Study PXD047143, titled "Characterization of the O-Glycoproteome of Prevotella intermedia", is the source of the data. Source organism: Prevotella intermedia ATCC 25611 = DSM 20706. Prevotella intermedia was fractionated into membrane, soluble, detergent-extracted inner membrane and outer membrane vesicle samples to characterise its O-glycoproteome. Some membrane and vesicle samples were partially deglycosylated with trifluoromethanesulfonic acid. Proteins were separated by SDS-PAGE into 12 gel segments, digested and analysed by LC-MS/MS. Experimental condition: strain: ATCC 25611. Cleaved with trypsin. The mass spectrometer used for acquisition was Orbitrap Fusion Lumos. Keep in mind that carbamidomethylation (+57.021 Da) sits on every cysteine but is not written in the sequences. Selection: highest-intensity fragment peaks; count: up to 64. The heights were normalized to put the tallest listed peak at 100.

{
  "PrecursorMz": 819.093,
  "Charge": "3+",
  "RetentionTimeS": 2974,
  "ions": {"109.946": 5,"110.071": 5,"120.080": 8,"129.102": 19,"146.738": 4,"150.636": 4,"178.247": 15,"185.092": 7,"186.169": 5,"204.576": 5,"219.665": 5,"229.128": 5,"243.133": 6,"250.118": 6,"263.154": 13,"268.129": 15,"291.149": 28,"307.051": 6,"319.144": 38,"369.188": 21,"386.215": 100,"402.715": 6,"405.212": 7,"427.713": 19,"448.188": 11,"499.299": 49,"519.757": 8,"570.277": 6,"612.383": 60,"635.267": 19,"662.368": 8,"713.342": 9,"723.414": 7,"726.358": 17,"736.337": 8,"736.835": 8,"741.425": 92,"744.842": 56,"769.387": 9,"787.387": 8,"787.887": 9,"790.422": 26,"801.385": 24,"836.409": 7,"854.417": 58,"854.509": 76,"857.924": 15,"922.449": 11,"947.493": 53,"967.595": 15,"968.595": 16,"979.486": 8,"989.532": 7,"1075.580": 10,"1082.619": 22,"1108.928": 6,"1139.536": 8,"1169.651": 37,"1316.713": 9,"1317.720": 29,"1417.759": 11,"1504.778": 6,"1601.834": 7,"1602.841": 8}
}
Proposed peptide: KAM[Oxidation]EHLQPSTFSDLLELLPGGR [99%]
PTMs: oxidation on M3; Calculated mass: 2454.2577 Da; Intensity explained: 67%; Bond coverage: 12 of 21; Order not shown by the fragments: K1-L6, P8-S9, P19-R22
Peak assignments: immonium H at 110.071, immonium F at 120.080, int PS at 185.092, int LE at 243.133, y4-17 at 369.188, y4 at 386.215, b7(2+) at 427.713, y5 at 499.299, b9(2+) at 519.757, b10(2+) at 570.277, y6 at 612.383, int PSTFSD at 635.267, y7-18 at 723.414, b6 at 726.358, y7 at 741.425, b13(2+) at 744.842, b7-64 at 790.422, b14(2+) at 801.385, b7-18 at 836.409, b7 at 854.417, y8 at 854.509, b15(2+) at 857.924, b16(2+) at 922.449, y9 at 967.595, y9 iso1 at 968.595, y10 at 1082.619, y11 at 1169.651, y12 at 1316.713, y13 at 1417.759